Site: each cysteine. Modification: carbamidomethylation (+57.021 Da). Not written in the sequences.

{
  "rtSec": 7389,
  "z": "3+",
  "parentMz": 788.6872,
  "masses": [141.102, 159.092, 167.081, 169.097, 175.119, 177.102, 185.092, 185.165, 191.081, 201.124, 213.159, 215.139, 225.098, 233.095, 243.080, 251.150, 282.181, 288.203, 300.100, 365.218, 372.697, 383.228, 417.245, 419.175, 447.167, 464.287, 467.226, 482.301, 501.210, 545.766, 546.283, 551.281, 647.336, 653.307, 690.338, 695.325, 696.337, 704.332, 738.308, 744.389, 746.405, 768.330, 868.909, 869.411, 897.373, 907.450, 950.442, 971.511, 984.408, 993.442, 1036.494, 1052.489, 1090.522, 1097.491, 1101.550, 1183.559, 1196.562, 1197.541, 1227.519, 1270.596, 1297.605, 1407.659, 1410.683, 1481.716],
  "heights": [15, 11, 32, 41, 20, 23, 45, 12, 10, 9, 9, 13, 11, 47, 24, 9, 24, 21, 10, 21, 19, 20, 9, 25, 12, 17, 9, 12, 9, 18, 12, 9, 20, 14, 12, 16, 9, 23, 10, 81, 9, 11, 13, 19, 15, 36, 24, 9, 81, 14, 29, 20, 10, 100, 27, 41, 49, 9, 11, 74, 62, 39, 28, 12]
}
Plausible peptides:
- EMGFYSEIHSFEYPTEEIR - secure
Mods: none
Formula: C107H150N24O35S
Calculated monoisotopic mass: 2363.0416 Da
Share of listed intensity explained: 42%
Source protein: GMP synthase [glutamine-hydrolyzing] (guaA, Q6MLD2)
Residues: 23-41
Organism: Bdellovibrio bacteriovorus
Peak assignments: 175.119 is y1+, 233.095 is a2+, 243.080 is b2-H2O+, 288.203 is y2+, 300.100 is b3-H2O+, 372.697 is y6++, 417.245 is y3+, 447.167 is b4-H2O+, 467.226 is int(SEIH), 501.210 is int(HSFE), 546.283 is y4+, 647.336 is y5+, 695.325 is y11-H2O++, 704.332 is y11++, 744.389 is y6+, 868.909 is y14++, 869.411 is y14++ M+1, 907.450 is y7+, 950.442 is y15++, 1036.494 is y8+, 1052.489 is y17++, 1183.559 is y9+, 1270.596 is y10+, 1407.659 is y11+

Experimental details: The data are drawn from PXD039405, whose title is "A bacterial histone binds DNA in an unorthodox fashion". Enzymatic digestion was performed using trypsin. Peptides were fragmented with HCD.